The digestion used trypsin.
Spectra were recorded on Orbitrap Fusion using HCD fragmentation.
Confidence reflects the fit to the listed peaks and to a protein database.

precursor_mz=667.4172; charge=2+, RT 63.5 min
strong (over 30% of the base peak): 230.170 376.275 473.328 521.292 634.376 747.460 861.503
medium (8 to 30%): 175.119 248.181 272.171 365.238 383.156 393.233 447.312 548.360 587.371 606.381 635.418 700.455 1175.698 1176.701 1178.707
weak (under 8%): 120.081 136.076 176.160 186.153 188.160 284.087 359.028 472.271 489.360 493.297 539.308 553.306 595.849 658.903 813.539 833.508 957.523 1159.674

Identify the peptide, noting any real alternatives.
[TMT6plex]-YQILNPK[TMT6plex] (confidence 99%)

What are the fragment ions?
ion	m/z
y1	376.28
y2	473.33
y3	587.37
y4	700.46
y5	813.54
b1	393.23
b2	521.29
b3	634.38
b4	747.46
b5	861.50
a1	365.24
a2	493.30
a3	606.38
a5	833.51
prec-NH3 2+	658.90
Imm-Y	136.08
cleaved tag	230.17

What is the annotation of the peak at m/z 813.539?
The signal at m/z 813.539 corresponds to y5, namely the last 5 residues (ILNPK), charge 1+.

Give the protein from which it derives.
Isoform 11c of Myosin heavy chain, muscle (Mhc, P05661-11), residues 723 to 729.